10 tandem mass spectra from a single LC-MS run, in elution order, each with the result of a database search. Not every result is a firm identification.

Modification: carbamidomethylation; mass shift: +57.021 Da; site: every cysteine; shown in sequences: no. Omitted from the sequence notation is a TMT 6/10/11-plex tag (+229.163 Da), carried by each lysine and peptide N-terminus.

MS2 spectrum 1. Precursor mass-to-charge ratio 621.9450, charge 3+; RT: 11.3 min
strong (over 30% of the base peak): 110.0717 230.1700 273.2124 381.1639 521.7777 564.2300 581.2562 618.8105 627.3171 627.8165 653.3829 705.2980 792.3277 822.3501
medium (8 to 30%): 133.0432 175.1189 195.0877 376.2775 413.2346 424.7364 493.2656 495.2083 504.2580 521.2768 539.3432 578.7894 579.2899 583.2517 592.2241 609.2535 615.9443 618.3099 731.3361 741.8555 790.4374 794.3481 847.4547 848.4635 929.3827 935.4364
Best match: EESSCIHSSCT(-h2o)AER
Estimated probability: 20%
Other candidates: EESSCIHSSCTAE(-h2o)R [10%]; EESSCIHSS(-h2o)CTAER [10%]
These differ only in where the modification sits.
Explained peaks (top candidate): 175.12: y1, 705.30: y6, 792.33: y7, 929.38: y8, 822.35: b5, 935.44: b6, 615.94: precursor-H2O+++, 110.07: immonium H, 133.04: immonium C(cam), 230.17: cleaved tag

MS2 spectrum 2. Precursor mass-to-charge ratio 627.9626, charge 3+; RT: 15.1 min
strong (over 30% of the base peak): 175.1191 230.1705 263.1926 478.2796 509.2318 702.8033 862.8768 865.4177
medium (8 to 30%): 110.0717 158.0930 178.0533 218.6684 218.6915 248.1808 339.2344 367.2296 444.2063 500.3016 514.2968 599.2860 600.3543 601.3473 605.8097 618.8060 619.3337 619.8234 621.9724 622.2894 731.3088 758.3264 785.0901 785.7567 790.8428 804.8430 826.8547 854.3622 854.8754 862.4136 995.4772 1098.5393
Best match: HSGPNSADSANDGFVR and a sodium ion in place of a proton (+21.982 Da), position not fixed by the fragments
Estimated probability: 40%
Explained peaks: 175.12: y1, 478.28: y4, 865.42: y8, 758.33: y15++, 367.23: b1, 509.23: b8++, 702.80: b12++, 731.31: b13++, 804.84: b14++, 158.09: y1-NH3, 339.23: a1, 622.29: precursor-NH3+++, 110.07: immonium H, 230.17: cleaved tag

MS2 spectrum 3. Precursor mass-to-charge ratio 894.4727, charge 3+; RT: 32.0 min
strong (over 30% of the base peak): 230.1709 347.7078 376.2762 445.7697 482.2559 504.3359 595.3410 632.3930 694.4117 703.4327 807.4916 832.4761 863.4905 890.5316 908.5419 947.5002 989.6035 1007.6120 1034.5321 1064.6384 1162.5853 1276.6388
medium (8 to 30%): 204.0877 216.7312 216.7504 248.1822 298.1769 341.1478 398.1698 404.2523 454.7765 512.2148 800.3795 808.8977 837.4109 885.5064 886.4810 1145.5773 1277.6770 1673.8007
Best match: DHIVLTVGPDQNQSDEAQQK picked at isotope +1
Estimated probability: 99%
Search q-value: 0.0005 | From protein: Ribosomal oxygenase 2 (Riox2, Q8CFC1)
Explained peaks: 376.28: y1, 504.34: y2, 632.39: y3, 703.43: y4, 832.48: y5, 947.50: y6, 1034.53: y7, 1162.59: y8, 1276.64: y9, 808.90: y12++, 1673.80: y13, 837.41: y13++, 482.26: b2, 595.34: b3, 298.18: b3++, 694.41: b4, 347.71: b4++, 807.49: b5, 404.25: b5++, 908.54: b6, 454.78: b6++, 1007.61: b7, 1064.64: b8, 1145.58: y8-NH3, 800.38: y12-NH3++, 890.53: b6-H2O, 445.77: b6-H2O++, 989.60: b7-H2O, 341.15: internal-PDQ, 398.17: internal-GPDQ, 230.17: cleaved tag

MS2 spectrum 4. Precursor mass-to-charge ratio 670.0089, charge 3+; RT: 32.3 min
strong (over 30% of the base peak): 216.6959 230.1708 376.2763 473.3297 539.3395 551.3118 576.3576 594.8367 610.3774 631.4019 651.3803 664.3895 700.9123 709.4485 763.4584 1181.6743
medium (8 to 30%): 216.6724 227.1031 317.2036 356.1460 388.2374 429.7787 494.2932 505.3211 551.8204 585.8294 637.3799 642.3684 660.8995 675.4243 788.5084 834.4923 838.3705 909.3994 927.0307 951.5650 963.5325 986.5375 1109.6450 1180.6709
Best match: M(ox)MGSADALPEEPSAK
Estimated probability: 35%
Other candidates: MM(ox)GSADALPEEPSAK [20%]
These differ only in where the modification sits.
Explained peaks (top candidate): 376.28: y1, 631.40: y4, 986.54: y7, 585.83: y9++, 838.37: b6, 909.40: b7, 230.17: cleaved tag

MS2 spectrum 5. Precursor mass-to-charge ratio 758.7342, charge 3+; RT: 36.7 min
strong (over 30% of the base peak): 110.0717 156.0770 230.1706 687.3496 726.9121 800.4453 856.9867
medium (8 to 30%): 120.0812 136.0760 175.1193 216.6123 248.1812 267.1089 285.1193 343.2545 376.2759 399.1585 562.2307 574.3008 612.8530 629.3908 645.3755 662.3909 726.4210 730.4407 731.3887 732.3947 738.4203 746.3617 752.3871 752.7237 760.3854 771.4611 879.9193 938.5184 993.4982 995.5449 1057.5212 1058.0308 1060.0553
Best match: LHKEEEVEFLYNEH
Estimated probability: 99%
Precursor mass error: +3.2 ppm | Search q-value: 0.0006 | From protein: Isoleucine--tRNA ligase, cytoplasmic (Iars1, F1LS86)
Explained peaks: 156.08: y1, 285.12: y2, 399.16: y3, 562.23: y4, 343.25: b1, 612.85: b6++, 662.39: b7++, 726.91: b8++, 800.45: b9++, 856.99: b10++, 938.52: b11++, 995.54: b12++, 1060.06: b13++, 267.11: y2-H2O, 752.72: precursor-H2O+++, 110.07: immonium H, 120.08: immonium F, 136.08: immonium Y, 230.17: cleaved tag

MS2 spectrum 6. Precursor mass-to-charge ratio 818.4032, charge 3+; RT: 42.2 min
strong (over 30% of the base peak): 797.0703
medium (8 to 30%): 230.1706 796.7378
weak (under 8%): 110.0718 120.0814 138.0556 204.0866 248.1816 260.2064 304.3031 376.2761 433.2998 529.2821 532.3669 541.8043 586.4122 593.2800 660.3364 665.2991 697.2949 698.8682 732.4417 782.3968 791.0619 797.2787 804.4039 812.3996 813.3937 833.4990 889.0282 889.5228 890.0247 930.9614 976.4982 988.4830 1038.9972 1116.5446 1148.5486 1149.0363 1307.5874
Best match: M(ox)TDSFTEQADQVTAEVGK and a sodium ion in place of a proton (+21.982 Da), position not fixed by the fragments
Estimated probability: 90%
From protein: Dihydropteridine reductase (Qdpr, P11348)
Explained peaks: 376.28: y1, 433.30: y2, 532.37: y3, 732.44: y5, 833.50: y6, 698.87: y11++, 930.96: y15++, 988.48: y16++, 1039.00: y17++, 593.28: b3, 529.28: b3-CH4SO, 797.07: precursor-CH4SO+++, 812.40: precursor-H2O+++, 120.08: immonium F, 230.17: cleaved tag

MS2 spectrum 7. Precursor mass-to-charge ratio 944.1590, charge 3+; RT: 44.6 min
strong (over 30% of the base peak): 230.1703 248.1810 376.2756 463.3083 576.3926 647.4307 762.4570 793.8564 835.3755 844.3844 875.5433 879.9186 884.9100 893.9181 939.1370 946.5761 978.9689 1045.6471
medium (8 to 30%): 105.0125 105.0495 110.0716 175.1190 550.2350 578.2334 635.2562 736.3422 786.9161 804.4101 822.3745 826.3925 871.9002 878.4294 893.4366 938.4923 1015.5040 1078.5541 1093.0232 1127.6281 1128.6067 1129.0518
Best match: QQNSHGGFSSTQDT(-h2o)VVALDALSK
Estimated probability: 10%
Other candidates: QQNSHGGFSST(-h2o)QDTVVALDALSK [10%]; QQNSHGGFSSTQD(-h2o)TVVALDALSK [5%]
These differ only in where the modification sits.
Explained peaks (top candidate): 376.28: y1, 463.31: y2, 576.39: y3, 647.43: y4, 762.46: y5, 875.54: y6, 946.58: y7, 1045.65: y8, 736.34: b12-NH3++, 793.86: b13-NH3++, 835.38: b14-NH3++, 884.91: b15-NH3++, 938.49: precursor-NH3+++, 110.07: immonium H, 230.17: cleaved tag

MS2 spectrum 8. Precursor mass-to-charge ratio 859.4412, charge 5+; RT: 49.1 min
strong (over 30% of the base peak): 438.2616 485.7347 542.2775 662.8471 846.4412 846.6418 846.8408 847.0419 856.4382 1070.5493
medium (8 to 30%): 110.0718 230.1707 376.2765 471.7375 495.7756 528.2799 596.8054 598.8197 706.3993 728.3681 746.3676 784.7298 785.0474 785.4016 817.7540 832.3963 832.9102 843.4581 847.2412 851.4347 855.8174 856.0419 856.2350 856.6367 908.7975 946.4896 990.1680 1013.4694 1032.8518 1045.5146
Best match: DVM(ox)QNHLLQMLCLVAMEKPASTDSDDVRDEK picked at isotope +1
Estimated probability: 90%
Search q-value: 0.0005 | From protein: Glucose-6-phosphate 1-dehydrogenase (G6pdx, P05370)
Explained peaks: 376.28: y1, 438.26: y5++, 495.78: y6++, 596.81: y8++, 832.40: y13++, 784.73: y17+++, 817.75: y18+++, 908.80: y20+++, 946.49: y21+++, 990.17: y22+++, 1032.85: y23+++, 1070.55: y24+++, 485.73: b6++, 542.28: b7++, 598.82: b8++, 662.85: b9++, 728.37: b10++, 846.44: precursor-CH4SO^5, 110.07: immonium H, 230.17: cleaved tag, 846.64: precursor-CH4SO^5 iso1, 846.84: precursor-CH4SO^5 iso2, 847.04: precursor-CH4SO^5 iso3

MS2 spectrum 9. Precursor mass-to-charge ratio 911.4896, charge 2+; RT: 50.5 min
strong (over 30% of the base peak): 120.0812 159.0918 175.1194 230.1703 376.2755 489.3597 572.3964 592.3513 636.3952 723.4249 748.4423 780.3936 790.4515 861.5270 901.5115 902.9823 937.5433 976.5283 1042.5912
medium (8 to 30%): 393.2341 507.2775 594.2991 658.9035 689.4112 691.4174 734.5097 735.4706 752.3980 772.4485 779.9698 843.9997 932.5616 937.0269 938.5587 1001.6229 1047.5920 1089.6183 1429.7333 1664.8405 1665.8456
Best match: YNSWPSSLQELLR
Estimated probability: 85%
Precursor mass error: +1.2 ppm | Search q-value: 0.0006
Explained peaks: 175.12: y1, 1042.59: y9, 393.23: b1, 507.28: b2, 780.39: b4, 752.40: a4, 902.98: precursor-NH3++, 159.09: immonium W, 230.17: cleaved tag

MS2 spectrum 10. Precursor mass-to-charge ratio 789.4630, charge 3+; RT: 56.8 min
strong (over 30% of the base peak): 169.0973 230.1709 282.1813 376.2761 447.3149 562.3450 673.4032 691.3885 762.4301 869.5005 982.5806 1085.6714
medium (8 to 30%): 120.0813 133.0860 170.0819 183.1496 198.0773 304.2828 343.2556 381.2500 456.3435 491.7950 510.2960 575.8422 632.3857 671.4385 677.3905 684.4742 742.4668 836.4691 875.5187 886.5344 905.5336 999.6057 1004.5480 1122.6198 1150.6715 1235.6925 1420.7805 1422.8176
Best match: no confident match

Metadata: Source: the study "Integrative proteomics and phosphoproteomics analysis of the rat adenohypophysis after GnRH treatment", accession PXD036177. This one is from Rattus norvegicus. Conditions of this sample: material: adenohypophysis; multiplexed conditions: negative control and GnRH (gonadorelin) treated. The digestion used trypsin. Precursors were fragmented using HCD; instrument: Q Exactive HF.